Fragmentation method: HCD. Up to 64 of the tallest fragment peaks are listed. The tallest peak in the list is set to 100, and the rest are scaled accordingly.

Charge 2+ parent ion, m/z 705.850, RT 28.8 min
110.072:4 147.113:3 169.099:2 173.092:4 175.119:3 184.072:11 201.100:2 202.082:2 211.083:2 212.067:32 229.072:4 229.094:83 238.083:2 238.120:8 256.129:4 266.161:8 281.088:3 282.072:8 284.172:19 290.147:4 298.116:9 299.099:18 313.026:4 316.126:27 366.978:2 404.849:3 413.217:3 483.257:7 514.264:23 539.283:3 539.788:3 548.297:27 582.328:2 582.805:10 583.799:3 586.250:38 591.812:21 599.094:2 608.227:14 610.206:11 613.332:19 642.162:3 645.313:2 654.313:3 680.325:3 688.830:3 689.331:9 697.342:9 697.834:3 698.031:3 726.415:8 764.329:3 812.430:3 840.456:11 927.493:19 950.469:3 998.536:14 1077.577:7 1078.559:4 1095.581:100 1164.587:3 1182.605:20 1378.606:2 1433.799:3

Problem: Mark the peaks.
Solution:
ion	m/z
y1	147.113
y2	284.172
y3	413.217
y4	514.264
y5	613.332
y6	726.415
y7	840.456
y8	927.493
y9	998.536
y10	1095.581
y10^2+	548.297
y11	1182.605
y11^2+	591.812
b2	229.094
b3	316.126
y2-H2O	266.161
y10-H2O	1077.577
y10-NH3	1078.559
y10-H2O^2+	539.283
y10-NH3^2+	539.788
y11-H2O^2+	582.805
b2-H2O	211.083
b2-NH3	212.067
b3-H2O	298.116
b3-NH3	299.099
a2	201.100
prec-NH3^2+	697.342
PA internal	169.099
NS-H2O internal	184.072
NS internal	202.082
SPA-H2O internal	238.120
SPA internal	256.129
PASNI internal	483.257
PASNIV internal	582.328
H immonium	110.072

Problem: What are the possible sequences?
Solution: NNSPASNIVTEHK [99%]

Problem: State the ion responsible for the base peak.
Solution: m/z 1095.581 is y10: the last 10 residues (PASNIVTEHK), charge 1+.